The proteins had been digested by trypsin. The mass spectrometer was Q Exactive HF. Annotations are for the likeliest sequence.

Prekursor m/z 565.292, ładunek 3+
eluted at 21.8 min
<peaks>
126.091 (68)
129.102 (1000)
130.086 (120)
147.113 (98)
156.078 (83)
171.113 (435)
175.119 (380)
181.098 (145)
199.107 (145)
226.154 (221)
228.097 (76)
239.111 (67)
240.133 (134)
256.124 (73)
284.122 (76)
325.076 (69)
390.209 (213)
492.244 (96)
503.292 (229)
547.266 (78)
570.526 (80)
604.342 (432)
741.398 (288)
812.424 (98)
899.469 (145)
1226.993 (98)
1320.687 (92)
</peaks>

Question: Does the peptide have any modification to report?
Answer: None.

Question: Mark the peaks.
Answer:
175.119,y1 +R
390.209,y3 +SQ
503.292,y4 +I
604.342,y5 +T
741.398,y6 +H
899.469,y8 +SA
199.107,b2 +PT
181.098,b2-H2O
171.113,a2
226.154,PK internal
239.111,HT internal

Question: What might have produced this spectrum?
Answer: PTPKENQSAHTISQR
Match probability: 0.99
Next best: -

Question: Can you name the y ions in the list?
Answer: y1, y3, y4, y5, y6 and y8.

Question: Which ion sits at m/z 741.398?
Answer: The ion y6 accounts for m/z 741.398: the last 6 residues (HTISQR), charge 1+.

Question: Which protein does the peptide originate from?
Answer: Cerato-platanin family protein (AnigIFM63604_008894, A0A254TYF0, Aspergillus niger), residues 18 to 32 (shared; other genes: 2).